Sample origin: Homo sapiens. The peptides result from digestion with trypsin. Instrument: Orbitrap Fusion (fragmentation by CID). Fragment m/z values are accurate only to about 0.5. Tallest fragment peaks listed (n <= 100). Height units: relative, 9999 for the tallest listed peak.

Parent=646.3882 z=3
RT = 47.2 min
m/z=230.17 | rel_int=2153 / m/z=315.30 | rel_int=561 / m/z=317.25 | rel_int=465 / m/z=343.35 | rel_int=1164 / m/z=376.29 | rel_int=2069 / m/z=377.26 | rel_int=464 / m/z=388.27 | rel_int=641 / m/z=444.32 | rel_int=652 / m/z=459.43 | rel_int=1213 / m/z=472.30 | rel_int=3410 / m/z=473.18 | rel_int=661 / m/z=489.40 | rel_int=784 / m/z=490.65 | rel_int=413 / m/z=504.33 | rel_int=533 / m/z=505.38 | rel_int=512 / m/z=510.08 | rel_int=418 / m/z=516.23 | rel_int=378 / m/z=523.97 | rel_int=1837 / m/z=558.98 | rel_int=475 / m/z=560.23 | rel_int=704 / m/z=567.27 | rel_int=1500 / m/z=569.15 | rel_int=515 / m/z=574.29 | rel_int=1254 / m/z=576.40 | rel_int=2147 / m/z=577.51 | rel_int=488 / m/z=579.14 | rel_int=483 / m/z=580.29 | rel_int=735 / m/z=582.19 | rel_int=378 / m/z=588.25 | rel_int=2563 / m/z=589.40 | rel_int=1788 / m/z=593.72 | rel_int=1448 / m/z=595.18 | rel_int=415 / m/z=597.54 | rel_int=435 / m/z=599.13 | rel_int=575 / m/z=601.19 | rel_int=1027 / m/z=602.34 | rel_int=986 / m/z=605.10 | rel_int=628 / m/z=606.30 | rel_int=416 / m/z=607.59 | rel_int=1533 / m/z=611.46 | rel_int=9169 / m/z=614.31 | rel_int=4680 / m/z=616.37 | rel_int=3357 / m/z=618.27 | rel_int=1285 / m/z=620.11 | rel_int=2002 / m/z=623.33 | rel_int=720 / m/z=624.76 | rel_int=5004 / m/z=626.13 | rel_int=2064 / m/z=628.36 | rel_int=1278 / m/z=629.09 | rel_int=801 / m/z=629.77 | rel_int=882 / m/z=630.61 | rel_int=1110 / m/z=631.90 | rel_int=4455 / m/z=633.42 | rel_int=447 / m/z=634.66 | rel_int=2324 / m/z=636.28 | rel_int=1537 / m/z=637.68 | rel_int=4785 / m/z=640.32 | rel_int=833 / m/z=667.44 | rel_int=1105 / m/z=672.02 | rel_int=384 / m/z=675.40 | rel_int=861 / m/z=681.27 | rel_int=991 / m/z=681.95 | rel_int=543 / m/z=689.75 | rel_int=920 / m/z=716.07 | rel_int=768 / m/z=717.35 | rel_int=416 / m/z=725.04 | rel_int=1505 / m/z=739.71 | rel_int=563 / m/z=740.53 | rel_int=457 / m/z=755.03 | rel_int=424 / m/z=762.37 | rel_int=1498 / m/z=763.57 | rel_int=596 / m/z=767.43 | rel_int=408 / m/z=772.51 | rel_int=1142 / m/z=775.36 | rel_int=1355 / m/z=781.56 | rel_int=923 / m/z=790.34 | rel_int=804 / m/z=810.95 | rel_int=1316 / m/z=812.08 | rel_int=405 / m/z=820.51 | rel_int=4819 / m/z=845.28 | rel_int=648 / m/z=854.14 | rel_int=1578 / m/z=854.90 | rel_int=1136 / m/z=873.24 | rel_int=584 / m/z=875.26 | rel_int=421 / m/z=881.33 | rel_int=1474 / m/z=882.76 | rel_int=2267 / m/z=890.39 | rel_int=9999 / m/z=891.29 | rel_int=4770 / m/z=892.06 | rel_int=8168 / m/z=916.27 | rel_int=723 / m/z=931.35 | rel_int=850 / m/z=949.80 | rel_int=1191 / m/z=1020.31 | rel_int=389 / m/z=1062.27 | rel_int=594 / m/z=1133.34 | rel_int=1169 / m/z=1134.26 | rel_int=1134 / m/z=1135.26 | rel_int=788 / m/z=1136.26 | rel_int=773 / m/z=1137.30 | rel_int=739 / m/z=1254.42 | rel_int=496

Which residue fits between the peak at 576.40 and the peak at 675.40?
Spacing 99.00 -> valine (V), residue mass 99.07.

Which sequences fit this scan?
1. (+229.16)-SAATK(+229.16)EESVSLK(+229.16) (0.99)

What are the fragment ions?
y1+	376.29
y2+	489.40
y3+	576.40
y4+	675.40
y5+	762.37
y8++	689.75
y10++	775.36
y11++	810.95
b1+	317.25
b2+	388.27
b4+	560.23
b6++	523.97
b7++	588.25
b8++	631.90
b10++	725.04
b11++	781.56
y2-NH3+	472.30
b11-H2O++	772.51
b3+ or b5++	459.43
y1+ isotope	377.26
y2-NH3+ isotope	473.18
y3+ isotope	577.51
y5+ isotope	763.57

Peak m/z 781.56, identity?
Peak m/z 781.56 -> b11++: the first 11 residues (SAATKEESVSL), charge 2+.